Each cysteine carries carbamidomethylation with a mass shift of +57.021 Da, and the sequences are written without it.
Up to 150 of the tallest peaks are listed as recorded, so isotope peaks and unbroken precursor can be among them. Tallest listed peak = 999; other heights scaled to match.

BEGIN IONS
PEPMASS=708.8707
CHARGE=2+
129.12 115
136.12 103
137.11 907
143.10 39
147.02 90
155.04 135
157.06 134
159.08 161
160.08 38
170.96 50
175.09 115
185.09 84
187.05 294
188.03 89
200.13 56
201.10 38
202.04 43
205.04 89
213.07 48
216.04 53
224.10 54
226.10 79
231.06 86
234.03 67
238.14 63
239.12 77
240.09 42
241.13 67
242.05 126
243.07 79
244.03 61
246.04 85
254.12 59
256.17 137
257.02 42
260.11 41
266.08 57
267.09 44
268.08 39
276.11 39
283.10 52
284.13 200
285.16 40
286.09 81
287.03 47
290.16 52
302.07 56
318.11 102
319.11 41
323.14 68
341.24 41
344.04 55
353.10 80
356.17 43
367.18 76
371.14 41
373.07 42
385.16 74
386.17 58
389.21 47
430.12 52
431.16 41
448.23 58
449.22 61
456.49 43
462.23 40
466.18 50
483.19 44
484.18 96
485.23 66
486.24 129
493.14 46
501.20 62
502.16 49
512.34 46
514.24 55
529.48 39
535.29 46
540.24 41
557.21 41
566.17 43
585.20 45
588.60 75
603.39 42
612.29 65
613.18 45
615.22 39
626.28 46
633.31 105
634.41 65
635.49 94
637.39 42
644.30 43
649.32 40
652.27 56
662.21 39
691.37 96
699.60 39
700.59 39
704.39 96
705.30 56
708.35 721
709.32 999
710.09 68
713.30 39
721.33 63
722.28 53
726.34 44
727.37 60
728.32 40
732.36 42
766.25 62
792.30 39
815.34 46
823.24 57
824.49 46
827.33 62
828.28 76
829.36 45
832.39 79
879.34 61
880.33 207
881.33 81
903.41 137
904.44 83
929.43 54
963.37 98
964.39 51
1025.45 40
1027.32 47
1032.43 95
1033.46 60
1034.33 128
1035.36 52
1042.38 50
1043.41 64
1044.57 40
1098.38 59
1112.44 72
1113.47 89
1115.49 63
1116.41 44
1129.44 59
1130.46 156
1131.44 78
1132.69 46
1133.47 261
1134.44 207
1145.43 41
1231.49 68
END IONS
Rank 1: FK(+8.01)TEAQAFTETK(+8.01)
Reliability: 99%
Modifications: a heavy SILAC label on K2 and a heavy SILAC label on K12; Chemical formula: C51[13C]12H97N11[15N]4O21; Calculated monoisotopic mass: 1415.7267 Da; Error: +0.1 ppm; Intensity explained: 25%; Bonds covered: 9 of 11; Taxon: Homo sapiens; Neutral mass: 1415.727 Da; Residues whose order the peaks leave open: T9-T11
Peak annotations: 137.11 -> y1-H2O; 155.04 -> y1; 238.14 -> y2-H2O; 239.12 -> y2-NH3; 256.17 -> y2 or a2; 266.08 -> b2-H2O; 284.13 -> b2; 486.24 -> y4; 514.24 -> b4; 585.20 -> b5; 633.31 -> y5; 635.49 -> y11^2+; 704.39 -> y6; 705.30 -> y6 isotope; 713.30 -> b6; 815.34 -> y7-NH3; 832.39 -> y7; 903.41 -> y8; 904.44 -> y8 isotope; 1032.43 -> y9; 1033.46 -> y9 isotope; 1115.49 -> y10-H2O; 1133.47 -> y10; 1134.44 -> y10 isotope

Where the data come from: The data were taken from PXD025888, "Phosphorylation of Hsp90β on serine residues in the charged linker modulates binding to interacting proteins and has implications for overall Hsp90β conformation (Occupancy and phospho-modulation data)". Sample species: Homo sapiens. Data were collected on Orbitrap Fusion. Fragment tolerance: 0.5 m/z.